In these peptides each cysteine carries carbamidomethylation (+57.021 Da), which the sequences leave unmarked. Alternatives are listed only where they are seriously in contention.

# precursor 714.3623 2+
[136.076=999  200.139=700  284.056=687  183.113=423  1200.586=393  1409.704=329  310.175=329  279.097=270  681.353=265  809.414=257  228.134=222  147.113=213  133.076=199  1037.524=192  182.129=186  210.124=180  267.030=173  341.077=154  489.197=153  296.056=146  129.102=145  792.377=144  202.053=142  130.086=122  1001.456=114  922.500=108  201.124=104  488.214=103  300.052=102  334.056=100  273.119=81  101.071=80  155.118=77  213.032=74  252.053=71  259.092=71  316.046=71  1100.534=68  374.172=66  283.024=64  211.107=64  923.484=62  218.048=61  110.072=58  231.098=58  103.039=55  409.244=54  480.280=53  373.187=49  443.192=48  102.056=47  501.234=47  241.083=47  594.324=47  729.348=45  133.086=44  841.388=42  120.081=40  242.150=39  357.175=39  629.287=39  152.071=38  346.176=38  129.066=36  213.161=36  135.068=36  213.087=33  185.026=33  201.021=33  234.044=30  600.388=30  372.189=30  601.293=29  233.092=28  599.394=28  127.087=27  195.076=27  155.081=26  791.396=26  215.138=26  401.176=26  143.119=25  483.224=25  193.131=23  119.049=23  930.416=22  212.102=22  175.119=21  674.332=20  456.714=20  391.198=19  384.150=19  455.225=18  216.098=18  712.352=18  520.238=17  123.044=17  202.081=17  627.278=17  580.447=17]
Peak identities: 147.113 y1; 310.175 y2; 409.244 y3; 480.280 y4; 594.324 y5; 681.353 y6; 809.414 y7; 922.500 y8; 1037.524 y9; 1200.586 y10; 228.134 b2; 391.198 b3; 129.102 y1-H2O; 130.086 y1-NH3; 791.396 y7-H2O; 210.124 b2-H2O; 211.107 b2-NH3; 373.187 b3-H2O; 374.172 b3-NH3; 488.214 b4-H2O; 489.197 b4-NH3; 601.293 b5-H2O; 729.348 b6-H2O; 1100.534 b10-H2O; 101.071 a1; 200.139 a2; 202.081 SN internal; 216.098 QS internal; 242.150 IQ internal; 273.119 SNA internal; 279.097 YD internal; 357.175 DIQ internal; 372.189 SNAV internal; 401.176 QSNA internal; 520.238 YDIQ internal; 136.076 immonium Y
Match: QVYDIQSNAVYK
Conf.: 0.99
Calculated monoisotopic mass: 1426.7092 Da
Error: +0.6 ppm
Intensity explained: 53%
Backbone bonds with an ion: 10 of 11
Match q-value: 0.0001
Protein: Nebulin isoform X1 (neb, A0AC58GGB3)
Position in protein: 2130-2141
Order not shown by the fragments: Q1-V2

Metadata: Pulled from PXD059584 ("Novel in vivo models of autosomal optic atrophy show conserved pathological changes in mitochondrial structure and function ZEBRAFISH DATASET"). Sample organism: Danio rerio. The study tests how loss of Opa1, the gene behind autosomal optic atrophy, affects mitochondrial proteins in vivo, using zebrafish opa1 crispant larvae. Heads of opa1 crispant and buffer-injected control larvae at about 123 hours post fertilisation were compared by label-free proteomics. Experimental condition: material: larval heads. Peptides were generated by digestion with trypsin. The instrument used was Q Exactive. Charge deconvolution was applied to those fragments whose charge was readable.